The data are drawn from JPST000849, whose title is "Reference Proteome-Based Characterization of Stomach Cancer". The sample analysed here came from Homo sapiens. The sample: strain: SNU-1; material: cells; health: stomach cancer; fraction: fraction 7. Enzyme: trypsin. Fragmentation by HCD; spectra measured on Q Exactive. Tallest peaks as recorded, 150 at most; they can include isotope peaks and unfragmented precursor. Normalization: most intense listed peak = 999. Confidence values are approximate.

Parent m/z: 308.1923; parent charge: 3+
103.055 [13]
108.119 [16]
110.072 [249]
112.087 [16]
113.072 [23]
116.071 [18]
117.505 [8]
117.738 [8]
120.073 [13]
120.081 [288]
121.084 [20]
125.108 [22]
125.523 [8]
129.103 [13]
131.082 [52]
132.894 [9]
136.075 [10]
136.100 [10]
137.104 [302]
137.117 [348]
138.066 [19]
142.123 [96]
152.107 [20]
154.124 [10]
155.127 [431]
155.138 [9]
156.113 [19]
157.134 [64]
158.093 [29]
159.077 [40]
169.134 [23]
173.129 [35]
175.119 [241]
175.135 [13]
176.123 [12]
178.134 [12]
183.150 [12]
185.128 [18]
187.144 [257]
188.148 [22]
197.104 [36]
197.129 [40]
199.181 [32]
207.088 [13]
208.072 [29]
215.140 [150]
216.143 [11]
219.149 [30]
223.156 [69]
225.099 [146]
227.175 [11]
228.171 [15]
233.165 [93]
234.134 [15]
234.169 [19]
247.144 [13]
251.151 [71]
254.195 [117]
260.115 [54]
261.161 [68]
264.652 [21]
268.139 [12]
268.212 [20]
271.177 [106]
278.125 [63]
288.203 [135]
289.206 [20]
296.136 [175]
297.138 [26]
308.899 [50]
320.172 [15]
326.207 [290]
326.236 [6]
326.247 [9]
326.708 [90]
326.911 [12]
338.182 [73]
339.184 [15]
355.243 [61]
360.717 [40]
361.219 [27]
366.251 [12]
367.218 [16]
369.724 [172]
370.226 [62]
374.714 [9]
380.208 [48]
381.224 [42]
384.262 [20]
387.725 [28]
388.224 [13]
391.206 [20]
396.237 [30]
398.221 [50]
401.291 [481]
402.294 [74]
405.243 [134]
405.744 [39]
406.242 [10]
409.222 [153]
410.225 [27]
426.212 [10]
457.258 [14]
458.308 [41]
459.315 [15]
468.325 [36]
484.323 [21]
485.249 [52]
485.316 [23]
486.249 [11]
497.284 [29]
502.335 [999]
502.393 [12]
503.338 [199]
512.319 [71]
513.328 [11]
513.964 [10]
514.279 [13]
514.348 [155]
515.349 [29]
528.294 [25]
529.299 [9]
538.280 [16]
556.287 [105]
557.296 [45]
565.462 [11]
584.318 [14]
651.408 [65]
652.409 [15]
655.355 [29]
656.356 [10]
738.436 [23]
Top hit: LASHIFVK[Label:13C(6)15N(2)] (0.99)
Modifications: a heavy SILAC label on K8
Chemical formula: C38[13C]6H71N9[15N]2O10
Error: +2.5 ppm
Explained intensity: 40%
Bond coverage: 6 of 7
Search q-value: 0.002
Organism: Homo sapiens
Precursor neutral mass: 921.555 Da
Residues whose order the peaks leave open: I5-F6
Fragment matches:
mz,ion
155.13,y1
254.20,y2
514.35,y4
651.41,y5
326.21,y5²⁺
738.44,y6
369.72,y6²⁺
405.24,y7²⁺
185.13,b2
409.22,b4
137.12,y1-H2O
360.72,y6-H2O²⁺
396.24,y7-H2O²⁺
391.21,b4-H2O
157.13,a2
381.22,a4
278.13,ASH-H2O internal
296.14,ASH internal
320.17,SHI-H2O internal
338.18,SHI internal
398.22,HIF internal
485.25,SHIF internal
497.28,HIFV internal
110.07,immonium H
120.08,immonium F
121.08,immonium F M+1
297.14,ASH internal M+1
326.71,y5²⁺ M+1
339.18,SHI internal M+1
361.22,y6-H2O²⁺ M+1
370.23,y6²⁺ M+1
405.74,y7²⁺ M+1
406.24,y7²⁺ M+2
410.23,b4 M+1
486.25,SHIF internal M+1
515.35,y4 M+1
652.41,y5 M+1